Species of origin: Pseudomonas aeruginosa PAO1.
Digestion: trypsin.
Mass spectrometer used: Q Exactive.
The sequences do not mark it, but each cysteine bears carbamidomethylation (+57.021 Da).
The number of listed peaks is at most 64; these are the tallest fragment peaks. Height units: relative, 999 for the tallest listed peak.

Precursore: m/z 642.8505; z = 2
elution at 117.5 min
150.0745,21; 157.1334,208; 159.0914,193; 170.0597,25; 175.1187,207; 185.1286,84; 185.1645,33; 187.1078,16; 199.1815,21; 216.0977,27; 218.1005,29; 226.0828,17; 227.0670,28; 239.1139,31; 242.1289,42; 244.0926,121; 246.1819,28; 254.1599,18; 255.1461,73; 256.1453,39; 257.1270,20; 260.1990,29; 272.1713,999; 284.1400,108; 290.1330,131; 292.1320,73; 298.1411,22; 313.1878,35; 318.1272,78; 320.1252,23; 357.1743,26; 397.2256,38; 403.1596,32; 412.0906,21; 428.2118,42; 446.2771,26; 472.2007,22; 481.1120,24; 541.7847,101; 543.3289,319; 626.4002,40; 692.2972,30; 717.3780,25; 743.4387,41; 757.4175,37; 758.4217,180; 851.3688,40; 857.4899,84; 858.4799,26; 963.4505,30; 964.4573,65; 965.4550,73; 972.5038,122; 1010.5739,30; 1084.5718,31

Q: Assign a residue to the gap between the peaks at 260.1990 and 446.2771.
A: The match is tryptophan (W): gap 186.0781, residue mass 186.0793.

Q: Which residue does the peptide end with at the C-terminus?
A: Lysine, symbol K.

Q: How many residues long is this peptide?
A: 11 residues long.

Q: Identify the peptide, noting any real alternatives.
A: ALQDVSQPWLK
Posterior probability: 0.99
Alternatives: none found

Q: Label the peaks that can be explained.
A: y2 at 260.20, y3 at 446.28, y4 at 543.33, y6 at 758.42, y7 at 857.49, b2 at 185.13, b3 at 313.19, b4 at 428.21, y9-18^2 at 541.78, a2 at 157.13, int. PWL at 397.23, immonium W at 159.09

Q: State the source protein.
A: Outer membrane assembly lipoprotein YfiO (PA5441, Q9HTC5), residues 237 to 247.

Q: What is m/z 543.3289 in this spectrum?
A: The ion observed at m/z 543.3289 is y4. It represents the last 4 residues (PWLK), charge 1+.

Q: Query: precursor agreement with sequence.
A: A theoretical m/z of 642.8510 puts the error at -0.7 ppm.